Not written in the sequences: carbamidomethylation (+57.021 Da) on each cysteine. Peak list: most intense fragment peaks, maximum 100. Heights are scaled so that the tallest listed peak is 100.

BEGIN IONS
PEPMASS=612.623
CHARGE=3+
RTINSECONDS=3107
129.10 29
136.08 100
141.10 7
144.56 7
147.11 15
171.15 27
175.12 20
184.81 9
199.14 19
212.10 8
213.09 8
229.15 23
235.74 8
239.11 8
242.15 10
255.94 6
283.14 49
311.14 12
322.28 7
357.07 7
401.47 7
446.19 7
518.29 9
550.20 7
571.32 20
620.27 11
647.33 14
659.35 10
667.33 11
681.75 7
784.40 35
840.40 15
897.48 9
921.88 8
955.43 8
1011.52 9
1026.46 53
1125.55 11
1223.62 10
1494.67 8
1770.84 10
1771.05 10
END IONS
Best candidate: FYSSEPNNLHEELTR
Certainty: very high
Mods: none
Monoisotopic mass: 1834.8486 Da
Matched intensity: 43%
Peak annotations:
mz,ion
136.08,Y immonium
283.14,a2
784.40,y6
175.12,y1
647.33,y5
311.14,b2
667.33,y11-H2O^2
1125.55,y9
897.48,y7
518.29,y4
1011.52,y8
212.10,int PN

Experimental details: The origin of the sample is Dicentrarchus labrax. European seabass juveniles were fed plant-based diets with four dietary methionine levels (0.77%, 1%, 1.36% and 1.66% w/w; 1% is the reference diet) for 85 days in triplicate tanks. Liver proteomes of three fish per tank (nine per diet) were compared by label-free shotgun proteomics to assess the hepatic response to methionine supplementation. The sample: material: liver; time: 85 days of feeding. Protease used: trypsin. The instrument used was Q Exactive.